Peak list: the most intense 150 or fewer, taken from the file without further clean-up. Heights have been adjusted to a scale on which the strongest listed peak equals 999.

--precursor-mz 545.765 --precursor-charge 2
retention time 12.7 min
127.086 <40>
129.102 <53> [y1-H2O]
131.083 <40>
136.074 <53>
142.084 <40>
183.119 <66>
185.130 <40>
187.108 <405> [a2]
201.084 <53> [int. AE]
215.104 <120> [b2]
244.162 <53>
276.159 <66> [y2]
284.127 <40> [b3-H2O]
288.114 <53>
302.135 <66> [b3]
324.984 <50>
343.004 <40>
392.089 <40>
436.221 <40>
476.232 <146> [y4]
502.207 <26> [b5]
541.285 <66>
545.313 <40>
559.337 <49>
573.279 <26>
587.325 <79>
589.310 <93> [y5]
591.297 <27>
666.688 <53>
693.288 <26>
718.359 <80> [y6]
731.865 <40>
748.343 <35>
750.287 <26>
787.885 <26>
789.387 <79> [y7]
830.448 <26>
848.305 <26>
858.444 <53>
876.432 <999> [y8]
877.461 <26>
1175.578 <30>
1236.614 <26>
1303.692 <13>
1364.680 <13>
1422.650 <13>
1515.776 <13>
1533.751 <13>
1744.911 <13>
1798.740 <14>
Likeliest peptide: DVSAEIAEEK
Conf.: 99%
Other contenders: none in contention
Theoretical neutral mass: 1089.5190 Da
Share of listed intensity explained: 63%
Bonds covered: 6 of 9
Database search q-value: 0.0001
Measured neutral mass: 1089.515 Da
Residues whose order the peaks leave open: D1-V2, A7-E8, E9-K10

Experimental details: Taxon: Arabidopsis thaliana. The proteins were cleaved with trypsin. The instrument in this experiment was TripleTOF 5600.